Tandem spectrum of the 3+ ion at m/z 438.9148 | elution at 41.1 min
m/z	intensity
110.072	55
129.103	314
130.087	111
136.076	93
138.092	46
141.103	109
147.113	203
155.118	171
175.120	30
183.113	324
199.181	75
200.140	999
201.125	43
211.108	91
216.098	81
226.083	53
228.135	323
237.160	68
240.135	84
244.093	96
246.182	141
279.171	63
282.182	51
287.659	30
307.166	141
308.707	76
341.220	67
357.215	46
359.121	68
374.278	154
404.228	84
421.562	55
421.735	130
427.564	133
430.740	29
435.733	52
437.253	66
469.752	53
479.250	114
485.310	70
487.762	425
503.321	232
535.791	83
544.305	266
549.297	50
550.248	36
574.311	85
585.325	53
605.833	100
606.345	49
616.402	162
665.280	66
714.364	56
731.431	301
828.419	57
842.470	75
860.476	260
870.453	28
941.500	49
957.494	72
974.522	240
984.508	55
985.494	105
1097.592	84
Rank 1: NLLNEDLEKVK (99%)
Mods: none | Elemental formula: C57H99N15O20 | Mass error: +2.7 ppm | Explained intensity: 67% | Organism: Homo sapiens | Precursor neutral mass: 1313.723 Da
Peak identities:
110.072	55	unknown
129.103	314	y1-H2O+
130.087	111	y1-NH3+
136.076	93	unknown
138.092	46	unknown
141.103	109	unknown
147.113	203	y1+
155.118	171	unknown
175.120	30	unknown
183.113	324	unknown
199.181	75	unknown
200.140	999	a2+
201.125	43	unknown
211.108	91	b2-NH3+
216.098	81	internal-NE-CO
226.083	53	internal-NE-H2O
228.135	323	b2+
237.160	68	unknown
240.135	84	unknown
244.093	96	internal-NE
246.182	141	y2+
279.171	63	unknown
282.182	51	unknown
287.659	30	unknown
307.166	141	unknown
308.707	76	y5++
341.220	67	b3+
357.215	46	y6-H2O++
359.121	68	internal-NED
374.278	154	y3+
404.228	84	unknown
421.562	55	unknown
421.735	130	y7-H2O++
427.564	133	unknown
430.740	29	y7++
435.733	52	unknown
437.253	66	b4-H2O+
469.752	53	unknown
479.250	114	y8-NH3++
485.310	70	y4-H2O+
487.762	425	y8++
503.321	232	y4+
535.791	83	y9-NH3++
544.305	266	y9++
549.297	50	unknown
550.248	36	unknown
574.311	85	unknown
585.325	53	unknown
605.833	100	unknown
606.345	49	unknown
616.402	162	y5+
665.280	66	unknown
714.364	56	unknown
731.431	301	y6+
828.419	57	unknown
842.470	75	y7-H2O+
860.476	260	y7+
870.453	28	unknown
941.500	49	unknown
957.494	72	y8-NH3+
974.522	240	y8+
984.508	55	unknown
985.494	105	unknown
1097.592	84	unknown

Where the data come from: Organism(s): Homo sapiens. The fragments were produced by HCD.